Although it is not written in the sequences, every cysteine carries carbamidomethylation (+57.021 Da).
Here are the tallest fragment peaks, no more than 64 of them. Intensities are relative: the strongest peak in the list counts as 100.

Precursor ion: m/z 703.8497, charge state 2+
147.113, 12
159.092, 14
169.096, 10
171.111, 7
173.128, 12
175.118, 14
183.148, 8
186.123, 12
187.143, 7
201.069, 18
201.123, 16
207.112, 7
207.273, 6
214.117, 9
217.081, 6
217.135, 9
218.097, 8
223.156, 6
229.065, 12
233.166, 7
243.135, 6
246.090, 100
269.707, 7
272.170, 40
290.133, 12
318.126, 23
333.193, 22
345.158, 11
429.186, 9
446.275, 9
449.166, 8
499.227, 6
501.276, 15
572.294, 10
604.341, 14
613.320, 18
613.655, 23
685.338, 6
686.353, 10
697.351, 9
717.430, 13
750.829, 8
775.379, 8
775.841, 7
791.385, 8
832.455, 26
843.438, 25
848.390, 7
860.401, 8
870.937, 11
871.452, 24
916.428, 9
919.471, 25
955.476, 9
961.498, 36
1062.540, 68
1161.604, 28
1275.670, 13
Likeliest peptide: MNVTEDLSALWK
Confidence in the match: confident, 99%
Modified residues: none
Chemical formula: C62H99N15O20S
Matched intensity: 48%
Cleavages seen: 9 of 11
Observed mass: 1405.685 Da
Order not shown by the fragments: M1-N2, S8-A9
Matched peaks:
147.113, 12 y1
159.092, 14 immonium W
169.096, 10 ?
171.111, 7 ?
173.128, 12 int VT-CO
175.118, 14 ?
183.148, 8 ?
186.123, 12 int NV-CO
187.143, 7 ?
201.069, 18 ?
201.123, 16 int VT
207.112, 7 ?
207.273, 6 ?
214.117, 9 int NV
217.081, 6 ?
217.135, 9 ?
218.097, 8 a2
223.156, 6 ?
229.065, 12 b2-NH3
233.166, 7 ?
243.135, 6 ?
246.090, 100 b2
269.707, 7 ?
272.170, 40 ?
290.133, 12 ?
318.126, 23 ?
333.193, 22 y2
345.158, 11 b3
429.186, 9 ?
446.275, 9 y3
449.166, 8 ?
499.227, 6 ?
501.276, 15 ?
572.294, 10 ?
604.341, 14 y5
613.320, 18 ?
613.655, 23 ?
685.338, 6 ?
686.353, 10 ?
697.351, 9 ?
717.430, 13 y6
750.829, 8 ?
775.379, 8 ?
775.841, 7 ?
791.385, 8 ?
832.455, 26 y7
843.438, 25 ?
848.390, 7 ?
860.401, 8 ?
870.937, 11 ?
871.452, 24 ?
916.428, 9 ?
919.471, 25 ?
955.476, 9 ?
961.498, 36 y8
1062.540, 68 y9
1161.604, 28 y10
1275.670, 13 ?

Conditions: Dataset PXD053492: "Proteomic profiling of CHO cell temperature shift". The material is from Cricetulus griseus. Recorded for this sample: strain: CHO-K1 (monoclonal antibody producing); material: cells; medium: SFM-II; treatment: 37 °C (no shift). The peptides result from digestion with trypsin. MS instrument: Orbitrap Eclipse | fragmentation: HCD.